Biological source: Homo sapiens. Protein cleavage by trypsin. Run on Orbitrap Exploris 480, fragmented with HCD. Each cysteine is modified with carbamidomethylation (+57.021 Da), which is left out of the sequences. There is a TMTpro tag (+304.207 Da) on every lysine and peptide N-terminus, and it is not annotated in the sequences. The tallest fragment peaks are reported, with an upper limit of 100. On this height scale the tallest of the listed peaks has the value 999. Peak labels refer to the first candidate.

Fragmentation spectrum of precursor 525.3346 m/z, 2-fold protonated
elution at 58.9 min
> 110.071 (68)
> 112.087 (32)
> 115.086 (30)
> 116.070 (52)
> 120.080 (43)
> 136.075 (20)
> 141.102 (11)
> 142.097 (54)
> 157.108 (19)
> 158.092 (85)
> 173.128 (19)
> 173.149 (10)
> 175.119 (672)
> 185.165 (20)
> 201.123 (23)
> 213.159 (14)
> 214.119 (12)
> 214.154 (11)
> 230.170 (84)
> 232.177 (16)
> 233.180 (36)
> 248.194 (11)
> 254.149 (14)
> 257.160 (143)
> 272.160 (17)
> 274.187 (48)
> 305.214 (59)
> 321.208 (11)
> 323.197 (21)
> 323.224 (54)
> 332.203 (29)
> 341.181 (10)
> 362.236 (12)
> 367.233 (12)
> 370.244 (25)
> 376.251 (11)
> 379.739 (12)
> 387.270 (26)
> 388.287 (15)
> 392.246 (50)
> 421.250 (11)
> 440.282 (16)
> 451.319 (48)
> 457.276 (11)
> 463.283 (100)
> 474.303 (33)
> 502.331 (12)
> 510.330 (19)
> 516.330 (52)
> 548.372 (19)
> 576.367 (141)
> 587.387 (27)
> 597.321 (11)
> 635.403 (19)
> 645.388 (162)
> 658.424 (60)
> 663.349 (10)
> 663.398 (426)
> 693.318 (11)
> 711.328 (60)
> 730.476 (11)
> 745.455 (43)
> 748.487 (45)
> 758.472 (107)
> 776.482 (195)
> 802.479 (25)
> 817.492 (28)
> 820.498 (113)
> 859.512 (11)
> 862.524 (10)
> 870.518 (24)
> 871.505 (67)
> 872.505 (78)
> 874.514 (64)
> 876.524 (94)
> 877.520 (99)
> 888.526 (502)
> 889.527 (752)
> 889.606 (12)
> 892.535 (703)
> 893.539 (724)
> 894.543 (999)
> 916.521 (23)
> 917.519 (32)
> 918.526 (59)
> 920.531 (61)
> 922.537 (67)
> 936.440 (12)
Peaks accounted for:
112.09	imm R-NH3
157.11	y1-H2O
158.09	y1-NH3
175.12	y1
254.15	ALS-H2O internal
257.16	y2-NH3
272.16	ALS internal
274.19	y2
305.21	cleaved tag
370.24	y3-NH3
387.27	y3
392.25	b1
457.28	y4-NH3
463.28	b2
474.30	y4
516.33	prec-H2O^2+
548.37	a3
576.37	b3
587.39	y5
635.40	a4
645.39	b4-H2O
658.42	y6
663.40	b4
748.49	a5
758.47	b5-H2O
776.48	b5
Assignment: SALSIVR
Probability correct: 99%
Could also be: none
Chemical formula: C40[13C]7H85N11[15N]2O13
Precursor mass error: -1.8 ppm
Explained intensity: 32%
Backbone bonds with an ion: 6 of 6
Protein: Dual specificity protein phosphatase 3 (DUSP3, P51452)
Location: 149-155